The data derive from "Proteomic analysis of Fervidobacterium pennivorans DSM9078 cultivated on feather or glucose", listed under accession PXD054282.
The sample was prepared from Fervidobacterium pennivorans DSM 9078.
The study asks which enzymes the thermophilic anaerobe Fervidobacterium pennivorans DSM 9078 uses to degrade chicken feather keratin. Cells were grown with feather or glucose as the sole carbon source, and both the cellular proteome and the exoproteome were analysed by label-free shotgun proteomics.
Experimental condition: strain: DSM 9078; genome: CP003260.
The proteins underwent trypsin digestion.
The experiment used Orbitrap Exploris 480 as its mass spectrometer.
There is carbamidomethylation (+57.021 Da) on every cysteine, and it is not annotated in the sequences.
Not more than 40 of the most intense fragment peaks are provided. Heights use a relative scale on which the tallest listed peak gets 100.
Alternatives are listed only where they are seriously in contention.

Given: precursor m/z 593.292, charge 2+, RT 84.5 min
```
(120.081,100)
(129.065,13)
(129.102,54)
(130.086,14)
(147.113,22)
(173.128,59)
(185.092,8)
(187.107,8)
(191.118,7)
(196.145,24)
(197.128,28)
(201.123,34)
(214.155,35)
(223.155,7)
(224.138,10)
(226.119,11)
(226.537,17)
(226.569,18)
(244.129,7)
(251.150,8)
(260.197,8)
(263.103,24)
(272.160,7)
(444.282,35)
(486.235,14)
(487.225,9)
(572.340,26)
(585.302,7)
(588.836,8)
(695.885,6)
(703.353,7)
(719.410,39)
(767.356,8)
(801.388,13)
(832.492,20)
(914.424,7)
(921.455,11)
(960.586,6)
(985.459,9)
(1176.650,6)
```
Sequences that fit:
#1 SLAFWM[Oxidation]TWK - likely
#2 SLAFWMTW[Oxidation]K - unlikely
#3 SLAFW[Oxidation]MTWK - unlikely
These differ only in where the modification sits.
Matched peaks under the best match:
y1 147.113
y5 767.356
y6 914.424
y7 985.459
b2 201.123
b3 272.160
y1-H2O 129.102
y1-NH3 130.086
y5-CH4SO 703.353
y7-CH4SO 921.455
a2 173.128
F immonium 120.081